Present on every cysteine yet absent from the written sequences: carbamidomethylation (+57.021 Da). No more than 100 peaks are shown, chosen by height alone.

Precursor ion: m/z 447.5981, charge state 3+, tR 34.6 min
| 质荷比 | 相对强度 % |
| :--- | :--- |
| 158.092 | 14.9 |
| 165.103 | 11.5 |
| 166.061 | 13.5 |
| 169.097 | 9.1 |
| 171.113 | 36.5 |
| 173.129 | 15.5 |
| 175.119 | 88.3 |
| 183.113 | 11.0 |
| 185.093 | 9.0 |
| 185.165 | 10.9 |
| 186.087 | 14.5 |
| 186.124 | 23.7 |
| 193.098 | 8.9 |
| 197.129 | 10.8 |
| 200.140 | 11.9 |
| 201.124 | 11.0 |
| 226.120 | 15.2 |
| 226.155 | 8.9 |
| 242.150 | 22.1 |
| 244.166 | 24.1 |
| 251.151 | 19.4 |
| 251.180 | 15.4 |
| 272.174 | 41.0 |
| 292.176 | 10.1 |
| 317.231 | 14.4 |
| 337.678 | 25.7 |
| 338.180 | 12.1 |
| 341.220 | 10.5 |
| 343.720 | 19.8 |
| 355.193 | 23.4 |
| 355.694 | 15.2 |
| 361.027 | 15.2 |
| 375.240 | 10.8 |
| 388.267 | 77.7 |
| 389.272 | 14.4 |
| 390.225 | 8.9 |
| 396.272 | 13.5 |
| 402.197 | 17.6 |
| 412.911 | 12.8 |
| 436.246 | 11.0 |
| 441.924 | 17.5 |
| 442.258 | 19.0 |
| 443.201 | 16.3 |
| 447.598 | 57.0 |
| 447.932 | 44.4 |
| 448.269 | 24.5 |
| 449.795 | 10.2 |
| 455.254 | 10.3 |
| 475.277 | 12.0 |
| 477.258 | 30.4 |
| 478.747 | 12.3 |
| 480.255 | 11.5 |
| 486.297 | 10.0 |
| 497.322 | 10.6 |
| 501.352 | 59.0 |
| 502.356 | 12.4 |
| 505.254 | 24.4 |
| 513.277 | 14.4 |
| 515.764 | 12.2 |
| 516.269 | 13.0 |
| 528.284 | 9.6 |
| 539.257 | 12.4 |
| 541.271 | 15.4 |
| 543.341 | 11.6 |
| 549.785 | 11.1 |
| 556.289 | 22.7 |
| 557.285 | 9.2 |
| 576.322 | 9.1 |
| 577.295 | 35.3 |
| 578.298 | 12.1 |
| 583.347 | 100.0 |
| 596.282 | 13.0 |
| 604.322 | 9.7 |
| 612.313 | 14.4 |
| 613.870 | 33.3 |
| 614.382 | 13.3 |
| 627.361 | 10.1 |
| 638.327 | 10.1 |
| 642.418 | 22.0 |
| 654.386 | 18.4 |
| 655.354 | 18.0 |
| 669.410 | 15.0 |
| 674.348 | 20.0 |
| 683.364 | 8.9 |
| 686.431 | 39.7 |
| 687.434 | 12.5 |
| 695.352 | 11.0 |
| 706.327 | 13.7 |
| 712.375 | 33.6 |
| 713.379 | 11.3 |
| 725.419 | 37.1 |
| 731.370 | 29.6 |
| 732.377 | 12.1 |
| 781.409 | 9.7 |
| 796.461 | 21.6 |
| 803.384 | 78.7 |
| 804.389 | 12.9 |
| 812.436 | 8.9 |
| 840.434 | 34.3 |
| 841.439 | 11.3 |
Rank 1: NGDRLVGQIAK[+14.0157]R
ID confidence: 90%
Competing matches: none close
Calculated monoisotopic mass: 1339.7684 Da
Mass error: +3.0 ppm
Intensity explained: 42%
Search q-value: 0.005
Stretches of unproven order: G2-R4
Annotation:
y1 175.119
y2 317.231
y3 388.267
y4 501.352
y4 2+ 251.180
y6 686.431
y6 2+ 343.720
y8 2+ 449.795
y11 2+ 613.870
b4 443.201
b5 556.289
b6 655.354
b7 712.375
b8 840.434
b9 2+ 477.258
y1-NH3 158.092
y3-NH3 2+ 186.124
y6-NH3 669.410
b5-NH3 539.257
b6-NH3 638.327
b7-NH3 695.352
a6 627.361
a8 812.436
precursor-NH3 3+ 441.924
precursor 3+ 447.598
y3 13C 389.272
precursor-NH3 3+ 13C 442.258
precursor 3+ 13C 447.932
precursor 3+ 13C2 448.269
y4 13C 502.356
y6 13C 687.434
b7 13C 713.379
b8 13C 841.439

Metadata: Enzyme used for proteolysis: trypsin. Which instrument? Q Exactive.